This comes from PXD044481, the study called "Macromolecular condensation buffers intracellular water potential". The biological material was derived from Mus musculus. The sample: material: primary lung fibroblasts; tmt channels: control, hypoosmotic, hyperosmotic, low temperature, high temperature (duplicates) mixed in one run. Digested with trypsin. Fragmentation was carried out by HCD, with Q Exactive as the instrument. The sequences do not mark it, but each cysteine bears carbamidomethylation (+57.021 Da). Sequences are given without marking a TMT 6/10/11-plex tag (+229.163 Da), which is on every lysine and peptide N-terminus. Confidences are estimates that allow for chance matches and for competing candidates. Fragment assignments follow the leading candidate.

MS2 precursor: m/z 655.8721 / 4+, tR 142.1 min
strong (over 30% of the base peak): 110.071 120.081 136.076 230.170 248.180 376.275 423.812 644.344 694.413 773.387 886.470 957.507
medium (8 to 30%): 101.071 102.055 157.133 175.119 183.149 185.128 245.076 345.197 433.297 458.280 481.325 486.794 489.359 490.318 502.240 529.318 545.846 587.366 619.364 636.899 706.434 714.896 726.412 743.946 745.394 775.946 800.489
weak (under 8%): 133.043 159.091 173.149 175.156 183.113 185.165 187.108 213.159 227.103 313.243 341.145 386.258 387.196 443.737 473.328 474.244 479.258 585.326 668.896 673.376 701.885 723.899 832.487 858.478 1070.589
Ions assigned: 376.275 [y1]; 489.359 [y2]; 423.812 [y3²⁺]; 481.325 [y4²⁺]; 545.846 [y5²⁺]; 619.364 [y6²⁺]; 668.896 [y7²⁺]; 726.412 [y8²⁺]; 775.946 [y9²⁺]; 832.487 [y10²⁺]; 345.197 [b1]; 458.280 [b2]; 529.318 [b3]; 644.344 [b4]; 773.387 [b5]; 886.470 [b6]; 957.507 [b7]; 1070.589 [b8]; 587.366 [y6-CH4SO²⁺]; 636.899 [y7-CH4SO²⁺]; 694.413 [y8-CH4SO²⁺]; 743.946 [y9-CH4SO²⁺]; 800.489 [y10-CH4SO²⁺]; 745.394 [a5]; 858.478 [a6]; 102.055 [Imm-E]; 230.170 [cleaved tag]
Likeliest peptide: DLADELALVDVM(+15.99)EDKLK
P(correct): 99%
Mass error: -2.2 ppm | Bond coverage: 16 of 16 | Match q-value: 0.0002 | Protein: L-lactate dehydrogenase A chain (Ldha, P06151) | Residues: 43-59 | Measured neutral mass: 2619.459 Da | Residues the ladder does not order: none